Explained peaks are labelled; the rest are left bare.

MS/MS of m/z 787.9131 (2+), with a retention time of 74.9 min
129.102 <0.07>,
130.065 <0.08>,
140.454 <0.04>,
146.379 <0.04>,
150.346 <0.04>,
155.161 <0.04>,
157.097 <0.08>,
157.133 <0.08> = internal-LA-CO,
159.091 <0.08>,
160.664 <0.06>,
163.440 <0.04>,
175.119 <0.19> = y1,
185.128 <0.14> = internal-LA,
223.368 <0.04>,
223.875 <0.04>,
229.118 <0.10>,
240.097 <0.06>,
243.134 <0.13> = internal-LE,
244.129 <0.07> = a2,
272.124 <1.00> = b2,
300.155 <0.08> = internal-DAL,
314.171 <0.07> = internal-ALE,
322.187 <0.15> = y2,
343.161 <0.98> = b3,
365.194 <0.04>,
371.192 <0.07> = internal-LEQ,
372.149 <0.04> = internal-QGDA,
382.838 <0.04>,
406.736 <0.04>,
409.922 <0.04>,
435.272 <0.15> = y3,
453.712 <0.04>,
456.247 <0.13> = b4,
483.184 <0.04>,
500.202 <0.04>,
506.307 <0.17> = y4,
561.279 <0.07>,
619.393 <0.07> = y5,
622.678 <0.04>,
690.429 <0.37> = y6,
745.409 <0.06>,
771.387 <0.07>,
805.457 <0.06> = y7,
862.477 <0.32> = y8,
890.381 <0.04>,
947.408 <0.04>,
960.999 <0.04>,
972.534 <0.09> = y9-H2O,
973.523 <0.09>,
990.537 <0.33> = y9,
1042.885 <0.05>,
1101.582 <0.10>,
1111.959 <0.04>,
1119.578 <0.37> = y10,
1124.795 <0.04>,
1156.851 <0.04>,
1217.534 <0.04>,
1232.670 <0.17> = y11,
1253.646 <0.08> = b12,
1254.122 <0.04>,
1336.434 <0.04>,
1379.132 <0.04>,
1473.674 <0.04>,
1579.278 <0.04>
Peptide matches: {"[+43.0058]-DLALEQGDALALFR": "99%"}
Modified residues: carbamylation on the N-terminus; Matched intensity: 72%; Backbone bonds with an ion: 12 of 13; From protein: Ras GTPase-activating-like protein IQGAP1 (IQGAP1, P46940); Protein positions: 313-326; Organism: Homo sapiens; Observed mass: 1573.812 Da

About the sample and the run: Sample source (organism): Homo sapiens. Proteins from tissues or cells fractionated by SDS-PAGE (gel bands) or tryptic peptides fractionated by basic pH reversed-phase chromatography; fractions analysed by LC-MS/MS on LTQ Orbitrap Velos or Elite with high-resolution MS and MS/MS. Experimental condition: clinical group: histologically normal; time: adult; material: monocytes; extract: basic reversed-phase peptide fractionation; method: basic reversed-phase fractionation, LTQ Orbitrap Elite; fraction: 25. Frag. method: HCD.